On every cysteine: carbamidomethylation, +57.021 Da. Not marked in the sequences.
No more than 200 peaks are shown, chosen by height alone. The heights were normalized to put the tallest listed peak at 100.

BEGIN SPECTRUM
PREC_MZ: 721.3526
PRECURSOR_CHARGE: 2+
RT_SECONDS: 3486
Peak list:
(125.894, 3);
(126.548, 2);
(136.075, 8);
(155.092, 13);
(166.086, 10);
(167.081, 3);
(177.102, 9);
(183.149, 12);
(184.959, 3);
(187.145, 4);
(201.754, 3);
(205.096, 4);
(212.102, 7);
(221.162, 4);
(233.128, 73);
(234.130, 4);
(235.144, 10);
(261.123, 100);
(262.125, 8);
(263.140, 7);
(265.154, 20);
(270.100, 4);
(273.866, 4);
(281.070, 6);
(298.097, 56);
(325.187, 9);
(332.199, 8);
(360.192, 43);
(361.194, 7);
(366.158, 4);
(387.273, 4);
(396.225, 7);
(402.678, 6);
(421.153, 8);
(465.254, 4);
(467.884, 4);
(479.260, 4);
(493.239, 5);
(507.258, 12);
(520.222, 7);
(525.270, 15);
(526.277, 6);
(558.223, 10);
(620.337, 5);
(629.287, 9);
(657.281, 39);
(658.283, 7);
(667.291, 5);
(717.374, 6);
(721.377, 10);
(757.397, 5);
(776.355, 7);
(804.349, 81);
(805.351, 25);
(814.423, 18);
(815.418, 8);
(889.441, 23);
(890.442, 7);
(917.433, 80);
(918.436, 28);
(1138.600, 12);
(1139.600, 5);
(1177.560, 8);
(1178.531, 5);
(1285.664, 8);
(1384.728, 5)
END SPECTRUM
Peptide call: HCPYVFIPYVF
Estimated probability: 99%
Calculated mass: 1440.6900 Da
Bonds covered: 6 of 10
Source protein: Delta(24(24(1)))-sterol reductase ERG4 (ERG4, P25340)
Organism: Saccharomyces cerevisiae
Ions assigned: 166.086 y1+, 265.154 y2+, 525.270 y4+, 298.097 b2+, 657.281 b5+, 804.349 b6+, 402.678 b6++, 917.433 b7+, 1177.560 b9+, 507.258 y4-H2O+, 270.100 a2+, 629.287 a5+, 776.355 a6+, 889.441 a7+, 233.128 PY-CO internal, 235.144 YV-CO internal, 261.123 PY internal, 263.140 YV internal, 360.192 PYV internal, 421.153 CPY internal, 520.222 CPYV internal, 136.075 imm(Y), 234.130 PY-CO internal isotope, 262.125 PY internal isotope, 361.194 PYV internal isotope, 526.277 y4+ isotope, 658.283 b5+ isotope, 805.351 b6+ isotope, 890.442 a7+ isotope, 918.436 b7+ isotope

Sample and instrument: The sample was taken from Saccharomyces cerevisiae. Enzyme used for proteolysis: trypsin.